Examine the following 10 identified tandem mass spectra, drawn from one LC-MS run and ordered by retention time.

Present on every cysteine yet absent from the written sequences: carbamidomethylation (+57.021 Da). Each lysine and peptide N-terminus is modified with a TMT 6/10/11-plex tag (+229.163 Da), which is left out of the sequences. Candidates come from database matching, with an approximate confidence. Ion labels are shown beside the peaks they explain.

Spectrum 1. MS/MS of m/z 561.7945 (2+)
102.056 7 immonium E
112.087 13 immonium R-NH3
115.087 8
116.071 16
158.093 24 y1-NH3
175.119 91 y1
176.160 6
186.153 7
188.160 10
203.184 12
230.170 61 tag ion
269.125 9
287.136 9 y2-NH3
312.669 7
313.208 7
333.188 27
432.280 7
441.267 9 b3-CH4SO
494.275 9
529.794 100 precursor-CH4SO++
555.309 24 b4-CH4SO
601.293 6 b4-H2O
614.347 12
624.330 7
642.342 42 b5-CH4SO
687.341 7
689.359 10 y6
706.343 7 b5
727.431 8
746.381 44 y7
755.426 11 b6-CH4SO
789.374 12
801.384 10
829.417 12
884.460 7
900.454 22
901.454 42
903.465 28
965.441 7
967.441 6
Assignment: M(ox)GANSLER (secure, 99%)
Calculated monoisotopic mass: 1121.5702 Da
Error: +3.8 ppm
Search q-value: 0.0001
Source protein: Heterogeneous nuclear ribonucleoprotein M (Hnrnpm, Q9D0E1)
Protein's organism: Mus musculus

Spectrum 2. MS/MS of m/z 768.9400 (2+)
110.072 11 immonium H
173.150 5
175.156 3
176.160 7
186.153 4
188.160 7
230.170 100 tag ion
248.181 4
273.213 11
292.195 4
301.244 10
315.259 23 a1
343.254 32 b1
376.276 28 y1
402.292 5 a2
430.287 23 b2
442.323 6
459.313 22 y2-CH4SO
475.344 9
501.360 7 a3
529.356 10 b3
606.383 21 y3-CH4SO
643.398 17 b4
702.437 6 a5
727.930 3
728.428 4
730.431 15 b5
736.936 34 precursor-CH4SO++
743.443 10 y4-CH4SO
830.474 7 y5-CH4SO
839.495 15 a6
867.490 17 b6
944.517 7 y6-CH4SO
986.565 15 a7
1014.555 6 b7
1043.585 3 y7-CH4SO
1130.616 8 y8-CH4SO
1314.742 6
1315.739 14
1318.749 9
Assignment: LSVNSHFM(ox)K (secure, 99%)
Calculated monoisotopic mass: 1535.8536 Da
Error: +7.7 ppm
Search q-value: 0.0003
Source protein: Acyl carrier protein, mitochondrial (Ndufab1, Q9CR21)
Protein's organism: Mus musculus

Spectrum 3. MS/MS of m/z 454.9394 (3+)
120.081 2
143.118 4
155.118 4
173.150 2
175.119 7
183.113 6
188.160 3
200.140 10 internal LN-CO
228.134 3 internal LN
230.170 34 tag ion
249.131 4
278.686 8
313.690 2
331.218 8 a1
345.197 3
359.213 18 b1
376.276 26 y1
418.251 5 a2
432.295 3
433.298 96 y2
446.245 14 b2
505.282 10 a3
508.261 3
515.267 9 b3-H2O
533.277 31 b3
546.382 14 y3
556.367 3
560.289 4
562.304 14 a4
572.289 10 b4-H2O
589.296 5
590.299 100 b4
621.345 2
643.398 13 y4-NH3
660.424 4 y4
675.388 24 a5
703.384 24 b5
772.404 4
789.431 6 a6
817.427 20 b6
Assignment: ESSGLNLGK (secure, 99%)
Calculated monoisotopic mass: 1361.7920 Da
Error: +3.2 ppm
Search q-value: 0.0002
Source protein: Myozenin-1 (Myoz1, Q9JK37)
Protein's organism: Mus musculus

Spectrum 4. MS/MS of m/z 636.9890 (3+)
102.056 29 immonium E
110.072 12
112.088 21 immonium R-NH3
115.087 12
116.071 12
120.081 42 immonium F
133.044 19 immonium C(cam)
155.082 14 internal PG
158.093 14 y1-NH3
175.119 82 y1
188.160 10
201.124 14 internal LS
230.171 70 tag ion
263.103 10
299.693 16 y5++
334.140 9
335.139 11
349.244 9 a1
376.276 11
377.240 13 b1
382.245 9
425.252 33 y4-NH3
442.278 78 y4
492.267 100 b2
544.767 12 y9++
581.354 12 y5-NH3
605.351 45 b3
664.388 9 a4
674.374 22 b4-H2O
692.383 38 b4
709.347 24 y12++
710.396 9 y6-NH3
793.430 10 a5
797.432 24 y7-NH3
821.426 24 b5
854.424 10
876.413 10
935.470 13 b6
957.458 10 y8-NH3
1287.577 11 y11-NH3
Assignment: FDLSENCSERPGLR (secure, 99%)
Calculated monoisotopic mass: 1907.9363 Da
Error: +4.7 ppm
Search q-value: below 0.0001
Source protein: Dynactin subunit 1 (Dctn1, O08788)
Protein's organism: Mus musculus

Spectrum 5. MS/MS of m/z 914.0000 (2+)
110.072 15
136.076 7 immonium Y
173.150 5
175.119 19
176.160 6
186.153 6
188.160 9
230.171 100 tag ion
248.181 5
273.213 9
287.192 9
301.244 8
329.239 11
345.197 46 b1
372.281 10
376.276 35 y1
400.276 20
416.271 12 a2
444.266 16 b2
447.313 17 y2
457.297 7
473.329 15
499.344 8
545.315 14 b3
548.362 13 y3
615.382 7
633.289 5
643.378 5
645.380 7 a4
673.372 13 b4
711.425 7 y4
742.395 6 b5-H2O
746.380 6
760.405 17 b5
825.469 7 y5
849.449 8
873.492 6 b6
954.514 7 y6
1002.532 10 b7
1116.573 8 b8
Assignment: DVTQSLENYTAK (secure, 99%)
Calculated monoisotopic mass: 1825.9827 Da
Error: +1.5 ppm
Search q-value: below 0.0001
Source protein: Trafficking protein particle complex subunit 9 (Trappc9, Q3U0M1)
Protein's organism: Mus musculus

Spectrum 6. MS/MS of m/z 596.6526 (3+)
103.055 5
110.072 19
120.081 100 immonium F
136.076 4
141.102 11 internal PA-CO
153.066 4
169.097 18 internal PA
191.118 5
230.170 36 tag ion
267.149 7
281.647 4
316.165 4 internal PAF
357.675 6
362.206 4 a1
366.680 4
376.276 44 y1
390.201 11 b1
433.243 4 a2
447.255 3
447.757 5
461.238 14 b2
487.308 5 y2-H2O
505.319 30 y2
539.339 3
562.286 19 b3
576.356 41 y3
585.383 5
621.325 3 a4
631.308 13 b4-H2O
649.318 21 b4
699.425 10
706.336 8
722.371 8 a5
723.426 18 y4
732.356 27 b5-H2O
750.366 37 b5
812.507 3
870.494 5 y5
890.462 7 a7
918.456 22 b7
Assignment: CATSTPAFFAEK (secure, 99%)
Calculated monoisotopic mass: 1786.9330 Da
Error: +1.7 ppm
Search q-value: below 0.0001
Source protein: Annexin A1 (Anxa1, P10107)
Protein's organism: Mus musculus

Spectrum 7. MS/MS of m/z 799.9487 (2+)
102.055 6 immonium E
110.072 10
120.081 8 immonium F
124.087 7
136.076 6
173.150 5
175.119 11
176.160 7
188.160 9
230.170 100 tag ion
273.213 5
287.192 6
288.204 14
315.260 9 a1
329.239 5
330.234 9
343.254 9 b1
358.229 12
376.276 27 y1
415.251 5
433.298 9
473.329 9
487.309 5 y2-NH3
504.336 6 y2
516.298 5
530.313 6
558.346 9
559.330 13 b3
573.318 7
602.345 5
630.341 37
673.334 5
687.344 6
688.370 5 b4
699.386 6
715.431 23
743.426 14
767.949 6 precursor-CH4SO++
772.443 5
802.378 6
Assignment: LTDEM(ox)FLQK (secure, 99%)
Calculated monoisotopic mass: 1597.8791 Da
Error: +2.3 ppm
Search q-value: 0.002
Source protein: Protein phosphatase 1F (Ppm1f, Q8CGA0)
Protein's organism: Mus musculus

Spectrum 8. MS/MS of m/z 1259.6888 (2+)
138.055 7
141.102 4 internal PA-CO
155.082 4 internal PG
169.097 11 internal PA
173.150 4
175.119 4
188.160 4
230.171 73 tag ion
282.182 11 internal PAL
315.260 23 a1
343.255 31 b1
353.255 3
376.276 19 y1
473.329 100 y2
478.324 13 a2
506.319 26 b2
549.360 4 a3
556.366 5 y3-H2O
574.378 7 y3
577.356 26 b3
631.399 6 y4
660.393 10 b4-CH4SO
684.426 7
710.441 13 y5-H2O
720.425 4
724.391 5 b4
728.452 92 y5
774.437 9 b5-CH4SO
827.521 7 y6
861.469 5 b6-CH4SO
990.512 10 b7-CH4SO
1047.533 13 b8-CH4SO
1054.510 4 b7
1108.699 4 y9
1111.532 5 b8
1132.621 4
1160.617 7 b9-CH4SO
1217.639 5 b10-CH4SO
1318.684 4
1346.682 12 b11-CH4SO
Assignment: IYAM(ox)NSEGLGEPALVPGTPK (secure, 99%)
Calculated monoisotopic mass: 2517.3555 Da
Error: +3.0 ppm
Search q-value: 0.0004
Source protein: Titin (Ttn, A2ASS6)
Protein's organism: Mus musculus

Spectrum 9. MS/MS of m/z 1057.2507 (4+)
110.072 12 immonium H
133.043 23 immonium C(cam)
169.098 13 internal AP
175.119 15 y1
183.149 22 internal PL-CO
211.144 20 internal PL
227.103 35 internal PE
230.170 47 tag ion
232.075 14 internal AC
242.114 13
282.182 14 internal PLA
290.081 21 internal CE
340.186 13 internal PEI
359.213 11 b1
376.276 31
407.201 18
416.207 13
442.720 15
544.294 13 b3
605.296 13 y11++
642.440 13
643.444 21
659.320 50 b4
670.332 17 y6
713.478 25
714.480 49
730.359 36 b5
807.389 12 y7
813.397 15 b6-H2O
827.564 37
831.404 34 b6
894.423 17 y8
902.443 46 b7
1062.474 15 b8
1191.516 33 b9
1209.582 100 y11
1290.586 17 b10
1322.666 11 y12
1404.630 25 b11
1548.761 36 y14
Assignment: EGQDATACEVNPLACLSQTATCAPEIPAFSHGGFAYR (probable, 90%)
Calculated monoisotopic mass: 4224.9506 Da
Error: +5.5 ppm
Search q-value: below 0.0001
Source protein: Amine oxidase [copper-containing] 3 (Aoc3, O70423)
Protein's organism: Mus musculus

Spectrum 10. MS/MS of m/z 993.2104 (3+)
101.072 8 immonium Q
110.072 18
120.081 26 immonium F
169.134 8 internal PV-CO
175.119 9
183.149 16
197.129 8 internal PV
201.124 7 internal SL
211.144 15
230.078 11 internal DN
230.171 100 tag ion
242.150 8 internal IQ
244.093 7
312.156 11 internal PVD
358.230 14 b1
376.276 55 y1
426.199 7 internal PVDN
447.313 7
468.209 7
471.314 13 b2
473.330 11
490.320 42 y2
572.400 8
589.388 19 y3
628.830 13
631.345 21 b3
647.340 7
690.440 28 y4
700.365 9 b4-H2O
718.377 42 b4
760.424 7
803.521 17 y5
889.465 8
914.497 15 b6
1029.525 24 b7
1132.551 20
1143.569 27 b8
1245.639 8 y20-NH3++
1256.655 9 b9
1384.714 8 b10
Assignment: QLCSPVDNIQIFTNDSLLTVNK (secure, 99%)
Calculated monoisotopic mass: 2976.5996 Da
Error: +3.3 ppm
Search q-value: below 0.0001
Source protein: Ubiquitin carboxyl-terminal hydrolase 24 (Usp24, B1AY13)
Protein's organism: Mus musculus

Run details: The analysed material came from Mus musculus. Experimental condition: material: skeletal muscle. Digestion: trypsin. Acquisition was done on Q Exactive HF.